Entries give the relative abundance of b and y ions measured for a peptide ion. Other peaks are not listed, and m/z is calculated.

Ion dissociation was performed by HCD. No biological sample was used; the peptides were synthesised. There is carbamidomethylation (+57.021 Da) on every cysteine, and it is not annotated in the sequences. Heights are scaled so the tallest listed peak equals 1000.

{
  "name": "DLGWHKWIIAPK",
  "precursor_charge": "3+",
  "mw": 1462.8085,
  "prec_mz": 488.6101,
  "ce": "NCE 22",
  "peakList": [[147.113,15,"y1"],[214.647,4,"y4^2+"],[229.118,140,"b2"],[244.166,59,"y2"],[271.189,8,"y5^2+"],[286.140,16,"b3"],[315.203,33,"y3"],[364.229,19,"y6^2+"],[369.190,7,"b6^2+"],[428.276,131,"y7^2+"],[428.287,131,"y4"],[462.230,67,"b7^2+"],[472.219,5,"b4"],[496.806,91,"y8^2+"],[518.772,67,"b8^2+"],[541.371,55,"y5"],[575.314,14,"b9^2+"],[589.845,50,"y9^2+"],[610.832,43,"b10^2+"],[618.356,1000,"y10^2+"],[659.359,16,"b11^2+"],[674.898,18,"y11^2+"],[727.450,36,"y6"],[737.373,21,"b6"],[855.545,11,"y7"],[923.452,7,"b7"],[1036.536,3,"b8"]]
}

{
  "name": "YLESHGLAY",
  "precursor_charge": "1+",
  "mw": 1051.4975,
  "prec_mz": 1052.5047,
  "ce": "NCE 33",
  "peakList": [[182.081,11,"y1"],[253.118,48,"y2"],[277.155,146,"b2"],[406.197,79,"b3"],[423.224,18,"y4"],[493.229,64,"b4"],[560.283,472,"y5"],[630.288,322,"b5"],[647.315,236,"y6"],[687.310,1000,"b6"],[776.357,84,"y7"],[800.394,711,"b7"],[871.431,516,"b8"],[889.441,78,"y8"]]
}

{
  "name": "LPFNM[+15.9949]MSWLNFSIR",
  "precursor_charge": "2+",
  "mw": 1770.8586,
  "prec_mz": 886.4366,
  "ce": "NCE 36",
  "peakList": [[175.119,515,"y1"],[211.144,327,"b2"],[358.213,89,"b3"],[472.255,84,"b4"],[522.303,122,"y4"],[636.346,380,"y5"],[749.430,351,"y6"],[935.510,555,"y7"],[1022.542,1000,"y8"],[1153.582,670,"y9"]]
}

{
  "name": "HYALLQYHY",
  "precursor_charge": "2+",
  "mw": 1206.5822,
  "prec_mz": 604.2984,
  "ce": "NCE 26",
  "peakList": [[182.081,29,"y1"],[301.130,1000,"b2"],[319.140,445,"y2"],[363.700,24,"b6^2+"],[372.167,143,"b3"],[445.232,6,"b7^2+"],[482.203,182,"y3"],[485.251,161,"b4"],[513.761,633,"b8^2+"],[535.769,25,"y8^2+"],[598.335,126,"b5"],[610.262,106,"y4"],[723.346,154,"y5"],[726.393,303,"b6"],[836.430,165,"y6"],[889.457,483,"b7"],[907.467,889,"y7"],[1026.516,15,"b8"],[1070.531,466,"y8"]]
}